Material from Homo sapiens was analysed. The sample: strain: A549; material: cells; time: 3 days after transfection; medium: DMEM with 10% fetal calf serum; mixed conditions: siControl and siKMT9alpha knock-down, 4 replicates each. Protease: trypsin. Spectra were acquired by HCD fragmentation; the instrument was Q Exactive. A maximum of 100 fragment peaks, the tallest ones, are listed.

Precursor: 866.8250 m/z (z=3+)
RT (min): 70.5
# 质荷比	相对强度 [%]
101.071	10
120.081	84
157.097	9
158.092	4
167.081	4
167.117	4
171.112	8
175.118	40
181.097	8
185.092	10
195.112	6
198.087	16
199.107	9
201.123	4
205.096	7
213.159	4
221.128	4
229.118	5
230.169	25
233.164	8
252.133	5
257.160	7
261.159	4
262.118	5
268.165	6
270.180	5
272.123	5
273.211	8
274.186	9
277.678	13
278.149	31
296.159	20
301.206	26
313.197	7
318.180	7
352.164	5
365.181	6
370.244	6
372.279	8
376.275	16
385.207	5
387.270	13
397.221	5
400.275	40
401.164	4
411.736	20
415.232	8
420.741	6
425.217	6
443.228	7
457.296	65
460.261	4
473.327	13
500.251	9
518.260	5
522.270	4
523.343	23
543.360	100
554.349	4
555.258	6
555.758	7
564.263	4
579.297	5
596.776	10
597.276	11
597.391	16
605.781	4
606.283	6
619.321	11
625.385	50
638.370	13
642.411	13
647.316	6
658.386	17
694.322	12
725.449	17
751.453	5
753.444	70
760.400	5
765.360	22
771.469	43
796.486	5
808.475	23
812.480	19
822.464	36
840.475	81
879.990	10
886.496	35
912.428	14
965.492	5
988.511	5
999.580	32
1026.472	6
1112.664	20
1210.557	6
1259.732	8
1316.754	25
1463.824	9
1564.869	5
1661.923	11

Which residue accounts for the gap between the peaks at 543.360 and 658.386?
The difference is 115.026, which corresponds to aspartate (D), residue mass 115.027.

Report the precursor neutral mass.
2597.453 Da, calculated as (m/z − 1.00728) × 3.

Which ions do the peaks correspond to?
175.12: y(1) +R | 274.19: y(2) +V | 387.27: y(3) +L | 543.36: y(5) +GV | 658.39: y(6) +D | 771.47: y(7) +I | 886.50: y(8) +D | 999.58: y(9) +L | 1112.66: y(10) +L | 1259.73: y(11) +F | 1316.75: y(12) +G | 1463.82: y(13) +F | 1564.87: y(14) +T | 1661.92: y(15) +P | 879.99: y(16)^2 +P | 301.21: b(1) +[TMT6plex]-A | 400.28: b(2) +V | 457.30: b(3) +G | 554.35: b(4) +P | 625.39: b(5) +A | 753.44: b(6) +Q | 840.48: b(7) +S | 158.09: y(1)-NH3 | 257.16: y(2)-NH3 | 370.24: y(3)-NH3 | 822.46: b(7)-H2O | 273.21: a(1) | 372.28: a(2) | 597.39: a(5) | 725.45: a(6) | 812.48: a(7) | 157.10: internal VG | 167.08: internal SP-H2O | 167.12: internal PP-CO | 171.11: internal PT-CO | 181.10: internal PT-H2O | 185.09: internal SP | 195.11: internal PP | 199.11: internal PT | 201.12: internal LD-CO | 205.10: internal FG | 213.16: internal VL | 229.12: internal LD | 233.16: internal FL-CO | 261.16: internal FL | 270.18: internal GVL | 272.12: internal DGV | 278.15: internal PPT-H2O | 296.16: internal PPT | 318.18: internal GFL | 352.16: internal FGF | 385.21: internal IDGV | 401.16: internal DIDG | 443.23: internal PPTF | 500.25: internal PPTFG | 647.32: internal PPTFGF | 101.07: imm. Q | 120.08: imm. F | 230.17: intact tag

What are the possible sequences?
[TMT6plex]-AVGPAQSPPTFGFLLDIDGVLVR
Reliability: confident, 99%